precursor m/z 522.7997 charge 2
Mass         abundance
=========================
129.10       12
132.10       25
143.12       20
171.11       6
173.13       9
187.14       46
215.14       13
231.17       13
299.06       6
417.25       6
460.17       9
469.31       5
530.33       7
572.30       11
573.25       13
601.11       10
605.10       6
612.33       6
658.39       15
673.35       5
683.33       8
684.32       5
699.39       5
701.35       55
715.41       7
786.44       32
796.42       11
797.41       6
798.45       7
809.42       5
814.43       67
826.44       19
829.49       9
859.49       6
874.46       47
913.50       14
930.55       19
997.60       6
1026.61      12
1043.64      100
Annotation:
m/z 132.10: y1
m/z 231.17: y2
m/z 572.30: b5
m/z 701.35: b6
m/z 814.43: b7
m/z 913.50: b8
m/z 683.33: b6-H2O
m/z 684.32: b6-NH3
m/z 796.42: b7-H2O
m/z 673.35: a6
m/z 786.44: a7
m/z 460.17: int SQDE
Suggested sequence: KLSQDEIVL
Match confidence: 99%
PTMs: none; Elemental formula: C46H81N11O16; Theoretical neutral mass: 1043.5863 Da; Mass error: -1.4 ppm; Backbone bonds with an ion: 4 of 8; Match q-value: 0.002; Protein match: Kinesin light chain 2 (KLC2, Q9H0B6); Location: 11-19; Taxon: Homo sapiens; Observed mass: 1043.585 Da

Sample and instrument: The sample was sourced from Homo sapiens. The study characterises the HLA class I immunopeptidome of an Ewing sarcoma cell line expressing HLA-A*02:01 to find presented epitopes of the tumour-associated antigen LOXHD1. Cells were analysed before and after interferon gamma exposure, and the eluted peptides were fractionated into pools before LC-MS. Sample conditions: run type: fraction series; strain: SK-N-MC expressing HLA-A*02:01; material: cells; health: Ewing sarcoma; treatment: untreated; extract: HLA class I peptides (bb7.2 immunoprecipitation); fraction: 10. No protease step here; the peptides were measured undigested. Source instrument: Orbitrap Fusion.